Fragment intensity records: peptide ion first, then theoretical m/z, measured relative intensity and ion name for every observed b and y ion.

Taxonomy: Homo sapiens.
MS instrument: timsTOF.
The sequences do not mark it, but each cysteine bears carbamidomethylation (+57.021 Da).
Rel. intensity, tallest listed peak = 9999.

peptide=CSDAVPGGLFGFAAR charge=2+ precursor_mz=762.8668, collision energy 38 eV
```
248.070 / 2186 [b2+]
363.097 / 7157 [b3+]
434.134 / 7812 [b4+]
521.283 / 2622 [y5+]
533.202 / 5629 [b5+]
668.352 / 547 [y6+]
687.277 / 3059 [b7+]
744.298 / 5136 [b8+]
781.436 / 547 [y7+]
895.478 / 1038 [y9+]
992.531 / 9999 [y10+]
1091.600 / 601 [y11+]
```

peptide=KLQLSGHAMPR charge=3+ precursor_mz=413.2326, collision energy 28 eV
```
334.668 / 1123 [y6++]
378.185 / 5078 [y7++]
403.212 / 6098 [y3+]
474.249 / 9999 [y4+]
483.329 / 2834 [b4+]
570.361 / 2192 [b5+]
611.308 / 2888 [y5+]
668.330 / 6254 [y6+]
755.362 / 2780 [y7+]
868.446 / 3530 [y8+]
966.519 / 481 [b9+]
996.504 / 3261 [y9+]
```

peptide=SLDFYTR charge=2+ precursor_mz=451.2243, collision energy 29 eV
```
276.167 / 2035 [y2+]
316.150 / 3794 [b3+]
439.230 / 1345 [y3+]
586.298 / 2966 [y4+]
701.325 / 9999 [y5+]
814.409 / 2517 [y6+]
```

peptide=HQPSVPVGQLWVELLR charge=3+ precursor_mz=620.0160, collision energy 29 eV
```
288.203 / 4951 [y2+]
401.287 / 4653 [y3+]
465.743 / 9306 [b9++]
522.285 / 6830 [b10++]
530.330 / 6733 [y4+]
549.278 / 5248 [b5+]
629.398 / 5146 [y5+]
655.385 / 9999 [y11++]
664.859 / 5444 [b12++]
745.399 / 8315 [b7+]
802.421 / 3464 [b8+]
815.477 / 6928 [y6+]
928.561 / 5248 [y7+]
930.479 / 4355 [b9+]
1113.641 / 2178 [y9+]
```

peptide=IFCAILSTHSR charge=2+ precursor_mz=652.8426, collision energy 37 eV
```
421.190 / 6664 [b3+]
492.228 / 9999 [b4+]
500.258 / 5888 [y4+]
587.290 / 5888 [y5+]
700.374 / 9999 [y6+]
718.396 / 7665 [b6+]
813.458 / 2221 [y7+]
884.495 / 7109 [y8+]
1044.526 / 2444 [y9+]
```

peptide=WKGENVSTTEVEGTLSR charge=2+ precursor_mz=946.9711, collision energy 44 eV
```
315.182 / 5292 [b2+]
501.246 / 4118 [b4+]
533.304 / 8334 [y5+]
615.289 / 9608 [b5+]
662.347 / 4902 [y6+]
761.415 / 9999 [y7+]
890.458 / 3921 [y8+]
1092.553 / 2451 [y10+]
1179.585 / 2451 [y11+]
1392.697 / 4216 [y13+]
```

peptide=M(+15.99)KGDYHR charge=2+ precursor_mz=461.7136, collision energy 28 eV
```
475.241 / 5820 [y3+]
590.268 / 5410 [y4+]
611.249 / 4672 [b5+]
647.290 / 9999 [y5+]
775.385 / 6391 [y6+]
```

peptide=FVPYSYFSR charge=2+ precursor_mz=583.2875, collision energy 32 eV
```
247.144 / 3820 [b2+]
572.283 / 4968 [y4+]
659.315 / 9232 [y5+]
822.378 / 9999 [y6+]
919.431 / 5414 [y7+]
```

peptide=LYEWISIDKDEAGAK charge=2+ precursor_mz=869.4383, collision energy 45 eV
```
277.155 / 4443 [b2+]
346.208 / 7934 [y4+]
406.197 / 9521 [b3+]
475.251 / 9999 [y5+]
590.278 / 4841 [y6+]
592.277 / 8568 [b4+]
705.361 / 9442 [b5+]
718.373 / 3413 [y7+]
833.400 / 7538 [y8+]
905.477 / 3808 [b7+]
946.484 / 952 [y9+]
1020.504 / 4126 [b8+]
1033.516 / 3254 [y10+]
1146.600 / 6347 [y11+]
1148.599 / 3889 [b9+]
1332.679 / 1666 [y12+]
```